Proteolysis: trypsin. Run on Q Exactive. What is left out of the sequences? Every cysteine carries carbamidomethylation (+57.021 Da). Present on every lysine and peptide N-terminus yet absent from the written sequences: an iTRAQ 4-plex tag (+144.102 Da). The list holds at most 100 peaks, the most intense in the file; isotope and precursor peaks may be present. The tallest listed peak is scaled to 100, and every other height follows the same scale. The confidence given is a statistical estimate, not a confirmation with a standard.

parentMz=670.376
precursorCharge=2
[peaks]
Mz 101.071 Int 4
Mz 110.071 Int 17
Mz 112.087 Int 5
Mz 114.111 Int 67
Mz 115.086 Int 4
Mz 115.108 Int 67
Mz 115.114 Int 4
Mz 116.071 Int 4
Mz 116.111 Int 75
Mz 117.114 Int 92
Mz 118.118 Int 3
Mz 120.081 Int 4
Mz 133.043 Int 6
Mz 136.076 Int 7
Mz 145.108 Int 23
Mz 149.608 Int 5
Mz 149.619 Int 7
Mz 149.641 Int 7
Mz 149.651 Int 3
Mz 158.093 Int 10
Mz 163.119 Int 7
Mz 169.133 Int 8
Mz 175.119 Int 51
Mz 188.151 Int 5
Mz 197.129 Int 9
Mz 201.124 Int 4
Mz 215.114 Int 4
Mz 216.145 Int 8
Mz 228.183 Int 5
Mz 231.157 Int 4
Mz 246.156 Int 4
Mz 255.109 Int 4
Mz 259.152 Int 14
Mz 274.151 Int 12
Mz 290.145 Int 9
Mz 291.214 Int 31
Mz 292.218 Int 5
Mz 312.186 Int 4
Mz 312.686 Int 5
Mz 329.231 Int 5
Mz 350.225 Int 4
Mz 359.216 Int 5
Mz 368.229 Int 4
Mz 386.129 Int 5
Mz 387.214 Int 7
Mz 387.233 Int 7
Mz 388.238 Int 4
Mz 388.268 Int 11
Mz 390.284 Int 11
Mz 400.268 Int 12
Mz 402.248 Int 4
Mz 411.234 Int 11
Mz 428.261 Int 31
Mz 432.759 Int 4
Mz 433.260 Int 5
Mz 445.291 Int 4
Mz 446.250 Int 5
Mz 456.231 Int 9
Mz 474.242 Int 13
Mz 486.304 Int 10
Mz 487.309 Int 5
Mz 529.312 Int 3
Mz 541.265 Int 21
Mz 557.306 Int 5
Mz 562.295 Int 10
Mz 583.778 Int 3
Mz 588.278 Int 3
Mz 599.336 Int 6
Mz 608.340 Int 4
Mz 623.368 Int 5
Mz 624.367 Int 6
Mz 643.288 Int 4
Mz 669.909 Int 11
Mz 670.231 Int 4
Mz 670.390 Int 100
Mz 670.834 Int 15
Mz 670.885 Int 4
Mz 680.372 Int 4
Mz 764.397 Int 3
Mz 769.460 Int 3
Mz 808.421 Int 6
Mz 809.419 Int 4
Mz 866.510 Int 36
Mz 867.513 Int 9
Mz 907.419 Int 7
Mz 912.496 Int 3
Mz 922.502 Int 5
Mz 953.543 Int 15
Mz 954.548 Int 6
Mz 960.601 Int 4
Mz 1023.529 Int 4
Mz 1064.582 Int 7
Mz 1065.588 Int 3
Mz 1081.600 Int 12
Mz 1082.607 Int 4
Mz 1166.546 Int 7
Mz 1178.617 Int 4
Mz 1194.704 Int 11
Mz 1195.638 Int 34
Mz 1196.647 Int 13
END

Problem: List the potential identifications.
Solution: {"NQSPVLEPVGR": "99%"}

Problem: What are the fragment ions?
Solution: tag reporter = 117.114, tag reporter = 116.111, tag reporter = 115.108, tag reporter = 114.111, y1 = 175.119, y8 = 866.510, y4 = 428.261, tag ion = 145.108, y9 = 953.543, b1 = 259.152, b3 = 474.242, y10 = 1081.600, y4-NH3 = 411.234, y1-NH3 = 158.093, y8 isotope = 867.513, b3-H2O = 456.231, b2 = 387.214, y10-NH3 = 1064.582, y9 isotope = 954.548, y5 = 557.306, a2 = 359.216, a3 = 446.250, Imm-R-NH3 = 112.087, Imm-Q = 101.071, tag reporter = 115.114, y2-NH3 = 215.114, y10 isotope = 1082.607, a1 = 231.157, y10-NH3 isotope = 1065.588, y7 = 769.460, tag reporter isotope = 118.118, b7 = 912.496

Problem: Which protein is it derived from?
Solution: Ribosomal protein S6 kinase alpha-3 (Rps6ka3, P18654), residues 713 to 723.